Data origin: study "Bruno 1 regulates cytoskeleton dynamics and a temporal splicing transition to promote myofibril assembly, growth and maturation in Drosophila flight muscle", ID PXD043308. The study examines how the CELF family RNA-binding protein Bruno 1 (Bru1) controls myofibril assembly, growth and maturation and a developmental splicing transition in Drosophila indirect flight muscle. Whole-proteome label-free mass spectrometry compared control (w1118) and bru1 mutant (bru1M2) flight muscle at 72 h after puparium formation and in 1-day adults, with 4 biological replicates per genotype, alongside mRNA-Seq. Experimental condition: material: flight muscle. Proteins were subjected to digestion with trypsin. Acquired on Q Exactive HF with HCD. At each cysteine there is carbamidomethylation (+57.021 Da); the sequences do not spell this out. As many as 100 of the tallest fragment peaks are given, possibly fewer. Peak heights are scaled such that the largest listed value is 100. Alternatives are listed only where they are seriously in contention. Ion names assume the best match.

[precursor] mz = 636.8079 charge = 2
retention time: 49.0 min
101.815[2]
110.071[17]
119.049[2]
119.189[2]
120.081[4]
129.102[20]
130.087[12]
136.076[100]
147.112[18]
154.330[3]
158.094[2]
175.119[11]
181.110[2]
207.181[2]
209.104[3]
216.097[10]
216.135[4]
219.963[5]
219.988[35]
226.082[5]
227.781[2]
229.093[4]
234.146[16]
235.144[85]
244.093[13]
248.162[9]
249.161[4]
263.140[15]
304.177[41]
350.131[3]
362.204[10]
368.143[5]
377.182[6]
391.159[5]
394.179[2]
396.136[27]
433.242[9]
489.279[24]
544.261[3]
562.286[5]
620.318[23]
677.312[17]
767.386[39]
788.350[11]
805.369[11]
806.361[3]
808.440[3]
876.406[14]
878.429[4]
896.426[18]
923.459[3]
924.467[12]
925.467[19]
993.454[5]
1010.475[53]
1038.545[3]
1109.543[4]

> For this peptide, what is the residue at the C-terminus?
Arginine (R).

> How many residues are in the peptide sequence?
10 residues.

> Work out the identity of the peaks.
175.12 [y1 +R] | 489.28 [y4 +SQV] | 620.32 [y5 +M] | 767.39 [y6 +F] | 896.43 [y7 +E] | 1010.48 [y8 +N] | 1109.54 [y9 +V] | 263.14 [b2 +YV] | 377.18 [b3 +N] | 158.09 [y1-NH3] | 993.45 [y8-NH3] | 235.14 [a2] | 216.10 [int. SQ] | 226.08 [int. NE-H2O] | 244.09 [int. NE] | 391.16 [int. NEF] | 120.08 [immonium F] | 136.08 [immonium Y]

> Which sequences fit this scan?
YVNEFMSQVR
Conf.: 99%

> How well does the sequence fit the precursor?
m/z calculated: 636.8057. Resulting error: +3.4 ppm.

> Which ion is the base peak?
At m/z 136.076 the ion is immonium Y, which denotes the immonium ion of tyrosine.

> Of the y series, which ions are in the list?
y1, y4, y5, y6, y7, y8 and y9.

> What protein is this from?
Glycogen debranching enzyme (CG9485-RB, C7LAB1), residues 431 to 440; the same sequence is also encoded elsewhere (other genes: 3).